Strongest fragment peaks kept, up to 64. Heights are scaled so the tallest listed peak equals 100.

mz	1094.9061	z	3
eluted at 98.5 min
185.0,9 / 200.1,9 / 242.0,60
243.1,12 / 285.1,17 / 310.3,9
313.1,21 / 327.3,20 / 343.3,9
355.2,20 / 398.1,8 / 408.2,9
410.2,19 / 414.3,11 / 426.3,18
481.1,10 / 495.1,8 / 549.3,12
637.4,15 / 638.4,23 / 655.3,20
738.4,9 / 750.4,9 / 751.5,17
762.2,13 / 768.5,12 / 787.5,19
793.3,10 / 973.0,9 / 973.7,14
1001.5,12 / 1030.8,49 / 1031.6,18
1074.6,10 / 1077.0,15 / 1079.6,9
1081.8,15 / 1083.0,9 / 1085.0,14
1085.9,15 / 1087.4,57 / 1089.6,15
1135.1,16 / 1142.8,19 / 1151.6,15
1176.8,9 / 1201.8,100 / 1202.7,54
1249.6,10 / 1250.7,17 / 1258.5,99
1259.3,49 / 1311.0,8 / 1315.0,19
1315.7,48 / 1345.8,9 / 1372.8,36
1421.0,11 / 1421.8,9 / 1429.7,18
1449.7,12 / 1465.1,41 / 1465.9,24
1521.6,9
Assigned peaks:
y(4)	549.3
y(9)	1074.6
y(12) +GLT	1345.8
y(17)^2+	973.0
y(18)^2+ +D	1030.8
y(19)^2+ +I	1087.4
y(21)^2+ +TQ	1201.8
y(22)^2+ +I	1258.5
y(23)^2+ +I	1315.0
y(26)^2+ +AND	1465.1
y(27)^2+ +L	1521.6
b(3) +AGL	242.0
b(4) +L	355.2
b(5) +A	426.3
b(7) +ND	655.3
b(8) +I	768.5
b(5)-18	408.2
b(7)-18	637.4
b(8)-18	750.4
b(8)-17	751.5
b(14)-18	1449.7
Leading candidate: AGLLANDIITQIDEDQVQGLTLNQAVDKMR
Certainty: very likely, 90%
Calculated monoisotopic mass: 3281.6926 Da
Explained intensity: 46%
Backbone bonds with an ion: 12 of 29
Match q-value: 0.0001
Source protein: Peptidase S41 (BK022_26465, A0A1S1NZK6)
Location: 129-158
Taxon: Methylorubrum extorquens
Observed mass: 3281.696 Da

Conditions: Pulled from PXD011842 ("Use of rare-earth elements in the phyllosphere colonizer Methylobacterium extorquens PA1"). Sample species: Methylorubrum extorquens PA1. Recorded for this sample: strain: PA1; material: bacterial cells; setting: in planta (Arabidopsis thaliana phyllosphere). The protease used was trypsin. Spectra were acquired by HCD fragmentation; the instrument was Orbitrap Fusion. MS2 resolution: low (0.5 m/z tolerance).